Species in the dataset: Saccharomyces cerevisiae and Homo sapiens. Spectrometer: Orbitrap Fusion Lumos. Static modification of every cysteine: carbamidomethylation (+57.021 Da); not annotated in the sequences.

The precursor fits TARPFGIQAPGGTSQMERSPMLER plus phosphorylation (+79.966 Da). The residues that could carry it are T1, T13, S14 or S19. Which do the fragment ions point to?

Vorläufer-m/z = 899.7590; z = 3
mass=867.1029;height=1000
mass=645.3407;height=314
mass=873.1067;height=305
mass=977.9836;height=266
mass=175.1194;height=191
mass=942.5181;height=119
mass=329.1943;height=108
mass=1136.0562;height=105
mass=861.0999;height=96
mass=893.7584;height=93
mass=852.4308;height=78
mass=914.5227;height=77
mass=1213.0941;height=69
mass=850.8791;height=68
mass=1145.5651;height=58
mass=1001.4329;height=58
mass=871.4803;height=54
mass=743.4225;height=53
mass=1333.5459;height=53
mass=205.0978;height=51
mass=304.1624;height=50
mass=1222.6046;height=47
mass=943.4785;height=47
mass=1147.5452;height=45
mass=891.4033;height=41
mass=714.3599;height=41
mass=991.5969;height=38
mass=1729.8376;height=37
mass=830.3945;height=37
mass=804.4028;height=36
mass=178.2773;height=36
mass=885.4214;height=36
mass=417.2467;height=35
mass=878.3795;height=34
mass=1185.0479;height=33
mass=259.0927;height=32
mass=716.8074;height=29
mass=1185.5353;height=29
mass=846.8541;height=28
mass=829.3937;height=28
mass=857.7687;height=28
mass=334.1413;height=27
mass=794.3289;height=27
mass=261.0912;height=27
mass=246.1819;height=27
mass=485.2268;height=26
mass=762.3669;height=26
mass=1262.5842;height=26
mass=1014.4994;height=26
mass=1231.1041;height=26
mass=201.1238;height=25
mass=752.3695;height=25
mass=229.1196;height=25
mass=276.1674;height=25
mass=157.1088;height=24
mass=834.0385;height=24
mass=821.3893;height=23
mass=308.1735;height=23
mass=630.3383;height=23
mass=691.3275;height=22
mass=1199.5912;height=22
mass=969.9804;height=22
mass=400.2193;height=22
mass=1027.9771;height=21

The modification resides on S19; written in full, TARPFGIQAPGGTSQMERS[+79.9663]PMLER. Ion evidence (b18(2+) at 943.4785 and b17 at 1729.8376) fits S19, not S14. Ion evidence (b18(2+) at 943.4785 and b17 at 1729.8376) fits S19, not T13. S19 accounts for b3 at 329.1943, b8 at 871.4803 and b9 at 942.5181, which T1 cannot do.

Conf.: near certain, 99%
Explained peaks: y1 at 175.1194; y2 at 304.1624; y3 at 417.2467; y5 at 645.3407; y15(2+) at 878.3795; y21(2+) at 1185.0479; b3 at 329.1943; b6 at 630.3383; b7 at 743.4225; b8 at 871.4803; b9 at 942.5181; b17 at 1729.8376; b18(2+) at 943.4785; y1-H2O at 157.1088; y3-NH3 at 400.2193; y6-H3PO4 at 714.3599; y6-H2O at 794.3289; y15-H3PO4(2+) at 829.3937; y21-H3PO4(2+) at 1136.0562; b19-H3PO4(2+) at 977.9836; b23-H3PO4(2+) at 1213.0941; a9 at 914.5227; precursor-H3PO4(3+) at 867.1029; precursor-H2O(3+) at 893.7584; int. FG at 205.0978; int. ME at 261.0912; y21(2+) isotope at 1185.5353